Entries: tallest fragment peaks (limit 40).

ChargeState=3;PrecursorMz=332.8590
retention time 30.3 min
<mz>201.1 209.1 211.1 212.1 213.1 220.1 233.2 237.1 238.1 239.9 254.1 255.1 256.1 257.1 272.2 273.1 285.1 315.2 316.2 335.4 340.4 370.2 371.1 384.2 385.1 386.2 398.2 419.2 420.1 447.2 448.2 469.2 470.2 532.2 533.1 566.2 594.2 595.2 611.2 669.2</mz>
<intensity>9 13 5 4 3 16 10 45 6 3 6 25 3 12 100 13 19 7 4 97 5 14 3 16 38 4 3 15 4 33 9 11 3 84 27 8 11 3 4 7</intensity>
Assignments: a2 201.1, b2-18 211.1, b4^2+ 233.2, y2-18 254.1, y2 272.2, y5^2+ 335.4, y3 385.1, y3 isotope 386.2, b4-18 447.2, b4-18 isotope 448.2, y4 532.2, y4 isotope 533.1, b5-18 594.2, b5-18 isotope 595.2, y5 669.2
Proposed peptides:
  EVVHFIPR (confident)
Calculated mass: 995.5553 Da; Backbone bonds with an ion: 4 of 7; Source protein: Bacilliredoxin BrxA (brxA, P54170); Residues: 114-121; Protein's organism: Bacillus subtilis; Order not fixed by the main ion series: E1-V3, P7-R8

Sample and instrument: The sample analysed here came from Bacillus subtilis subsp. subtilis NCIB 3610 = ATCC 6051 = DSM 10. Experimental condition: strain: NCIB 3610; material: pellicle biofilm cells; time: 28 h. The protein sample was treated with trypsin for digestion. Note that fragmentation was by HCD. Fragments were measured at unit resolution, so match them within 0.5 m/z.